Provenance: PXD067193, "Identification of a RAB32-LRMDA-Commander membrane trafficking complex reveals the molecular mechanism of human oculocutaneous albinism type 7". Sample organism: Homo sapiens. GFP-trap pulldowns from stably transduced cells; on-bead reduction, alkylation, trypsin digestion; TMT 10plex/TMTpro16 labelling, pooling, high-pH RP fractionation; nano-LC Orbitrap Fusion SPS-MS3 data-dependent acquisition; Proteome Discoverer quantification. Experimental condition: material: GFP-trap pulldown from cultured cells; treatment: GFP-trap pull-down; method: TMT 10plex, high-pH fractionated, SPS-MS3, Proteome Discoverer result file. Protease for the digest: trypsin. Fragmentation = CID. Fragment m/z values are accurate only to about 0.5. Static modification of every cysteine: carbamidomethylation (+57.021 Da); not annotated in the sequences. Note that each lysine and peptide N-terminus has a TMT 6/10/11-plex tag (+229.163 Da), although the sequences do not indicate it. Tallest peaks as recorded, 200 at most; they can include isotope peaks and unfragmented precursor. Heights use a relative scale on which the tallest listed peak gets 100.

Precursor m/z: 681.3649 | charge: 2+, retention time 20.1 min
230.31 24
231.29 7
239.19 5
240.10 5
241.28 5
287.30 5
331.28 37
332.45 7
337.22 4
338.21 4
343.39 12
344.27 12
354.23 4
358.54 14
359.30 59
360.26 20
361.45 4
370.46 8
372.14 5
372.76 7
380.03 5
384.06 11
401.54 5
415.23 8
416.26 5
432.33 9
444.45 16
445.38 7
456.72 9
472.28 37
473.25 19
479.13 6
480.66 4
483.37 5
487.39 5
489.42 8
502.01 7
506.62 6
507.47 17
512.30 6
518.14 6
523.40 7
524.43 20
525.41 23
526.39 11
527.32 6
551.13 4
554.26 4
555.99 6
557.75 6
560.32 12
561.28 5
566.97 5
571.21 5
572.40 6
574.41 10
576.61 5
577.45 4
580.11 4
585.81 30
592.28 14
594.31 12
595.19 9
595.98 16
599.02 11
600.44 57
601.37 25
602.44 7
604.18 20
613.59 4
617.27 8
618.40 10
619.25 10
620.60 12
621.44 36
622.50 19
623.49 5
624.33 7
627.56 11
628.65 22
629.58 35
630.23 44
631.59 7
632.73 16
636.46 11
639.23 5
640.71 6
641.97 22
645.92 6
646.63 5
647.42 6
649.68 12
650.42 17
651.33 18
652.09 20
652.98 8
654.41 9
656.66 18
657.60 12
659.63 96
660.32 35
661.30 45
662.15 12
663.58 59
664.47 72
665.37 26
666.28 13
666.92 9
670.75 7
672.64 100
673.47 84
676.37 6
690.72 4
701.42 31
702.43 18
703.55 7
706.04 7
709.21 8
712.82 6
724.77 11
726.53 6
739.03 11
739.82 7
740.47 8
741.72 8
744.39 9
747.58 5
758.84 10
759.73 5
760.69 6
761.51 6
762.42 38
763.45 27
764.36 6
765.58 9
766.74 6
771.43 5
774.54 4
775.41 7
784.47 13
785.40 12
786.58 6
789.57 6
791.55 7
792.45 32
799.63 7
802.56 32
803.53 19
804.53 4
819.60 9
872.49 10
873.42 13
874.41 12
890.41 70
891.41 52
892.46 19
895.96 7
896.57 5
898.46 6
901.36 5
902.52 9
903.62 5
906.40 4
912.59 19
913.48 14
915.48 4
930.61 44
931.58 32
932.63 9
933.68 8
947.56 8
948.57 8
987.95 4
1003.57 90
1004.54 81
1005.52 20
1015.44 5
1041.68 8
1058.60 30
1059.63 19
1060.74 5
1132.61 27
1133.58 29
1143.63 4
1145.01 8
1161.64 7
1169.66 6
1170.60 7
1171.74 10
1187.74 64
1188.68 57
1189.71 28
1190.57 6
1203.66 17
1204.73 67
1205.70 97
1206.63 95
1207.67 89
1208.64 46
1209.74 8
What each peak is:
432.33,y3 +QER
560.32,y4 +Q
661.30,y5 +T
762.42,y6 +T
890.41,y7 +Q
1003.57,y8 +I
359.30,b1 +E
472.28,b2 +I
600.44,b3 +Q
701.42,b4 +T
802.56,b5 +T
930.61,b6 +Q
1058.60,b7 +Q
1187.74,b8 +E
415.23,y3-NH3
784.47,b5-H2O
912.59,b6-H2O
1041.68,b7-NH3
1169.66,b8-H2O
1170.60,b8-NH3
331.28,a1
444.45,a2
572.40,a3
672.64,precursor-H2O^2+
360.26,b1 isotope
561.28,y4 isotope
601.37,b3 isotope
662.15,y5 isotope
702.43,b4 isotope
803.53,b5 isotope
931.58,b6 isotope
1059.63,b7 isotope
1188.68,b8 isotope
Proposed sequence: EIQTTQQER (99%)
Observed mass: 1360.715 Da; Order not shown by the fragments: none